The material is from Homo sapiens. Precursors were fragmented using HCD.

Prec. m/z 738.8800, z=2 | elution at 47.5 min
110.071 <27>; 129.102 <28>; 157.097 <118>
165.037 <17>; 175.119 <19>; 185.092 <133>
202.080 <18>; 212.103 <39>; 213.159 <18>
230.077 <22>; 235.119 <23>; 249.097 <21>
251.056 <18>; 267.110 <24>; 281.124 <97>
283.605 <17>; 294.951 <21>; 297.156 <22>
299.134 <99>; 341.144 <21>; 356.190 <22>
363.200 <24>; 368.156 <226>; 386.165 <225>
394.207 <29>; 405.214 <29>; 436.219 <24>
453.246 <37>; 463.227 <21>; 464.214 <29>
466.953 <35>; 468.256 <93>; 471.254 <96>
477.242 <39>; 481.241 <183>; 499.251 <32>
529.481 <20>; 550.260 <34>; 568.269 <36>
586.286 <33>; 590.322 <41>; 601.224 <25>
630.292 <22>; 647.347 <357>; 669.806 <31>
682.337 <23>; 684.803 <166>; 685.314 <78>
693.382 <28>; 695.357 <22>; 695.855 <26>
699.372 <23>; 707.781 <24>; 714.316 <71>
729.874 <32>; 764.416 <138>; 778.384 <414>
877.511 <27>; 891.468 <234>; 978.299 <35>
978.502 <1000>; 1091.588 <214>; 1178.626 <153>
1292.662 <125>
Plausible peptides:
  SPNSISIMGLNTSR (90%)
Explained intensity: 76% | From protein: Melanoma-associated antigen E1 (MAGEE1, Q9HCI5) | Protein positions: 467-480 | Species: Homo sapiens | Precursor neutral mass: 1475.745 Da
Peak annotations: 978.502 -> y9; 778.384 -> y7; 647.347 -> y6; 891.468 -> y8; 368.156 -> b4-H2O; 386.165 -> b4; 1091.588 -> y10; 481.241 -> b5-H2O; 1178.626 -> y11; 185.092 -> b2; 1292.662 -> y12; 157.097 -> a2; 299.134 -> b3; 281.124 -> b3-H2O; 471.254 -> a5; 590.322 -> y5; 212.103 -> PN internal; 477.242 -> y4; 568.269 -> b6-H2O; 586.286 -> b6; 499.251 -> b5; 729.874 -> prec-H2O(2+); 695.855 -> y13(2+) 13C; 363.200 -> y3; 682.337 -> b7-NH3; 699.372 -> b7; 695.357 -> y13(2+); 175.119 -> y1; 202.080 -> NS internal